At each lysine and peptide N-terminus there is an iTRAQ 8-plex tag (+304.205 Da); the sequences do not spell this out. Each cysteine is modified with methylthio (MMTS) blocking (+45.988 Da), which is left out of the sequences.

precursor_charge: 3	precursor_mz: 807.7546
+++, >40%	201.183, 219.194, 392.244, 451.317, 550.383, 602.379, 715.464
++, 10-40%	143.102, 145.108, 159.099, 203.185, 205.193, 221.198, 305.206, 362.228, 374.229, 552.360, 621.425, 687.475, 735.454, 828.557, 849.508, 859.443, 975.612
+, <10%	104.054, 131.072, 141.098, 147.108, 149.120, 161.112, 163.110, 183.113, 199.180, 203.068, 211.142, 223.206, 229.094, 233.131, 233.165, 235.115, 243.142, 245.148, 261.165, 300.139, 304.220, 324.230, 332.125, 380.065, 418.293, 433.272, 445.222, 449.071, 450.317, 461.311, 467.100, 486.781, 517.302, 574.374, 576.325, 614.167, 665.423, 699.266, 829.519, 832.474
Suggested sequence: SPLIIFSDCDMNNAVK
Estimated probability: 0.99
Alternatives: -
Error: +2.3 ppm
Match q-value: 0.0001
Taxon: Homo sapiens
Residues the ladder does not order: P2-L3, S7-M11
Interpreted peaks:
451.317: y1
550.383: y2
621.425: y3
849.508: y5
392.244: b1
602.379: b3
715.464: b4
828.557: b5
975.612: b6
832.474: y5-NH3
211.142: int(PL)
229.094: int(NN)
324.230: int(PLI)
104.054: immonium M

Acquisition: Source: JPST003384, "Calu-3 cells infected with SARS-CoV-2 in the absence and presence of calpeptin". The material is from Homo sapiens. The sample: strain: Calu-3; material: cells. The sample was digested using trypsin. Run on TripleTOF 5600.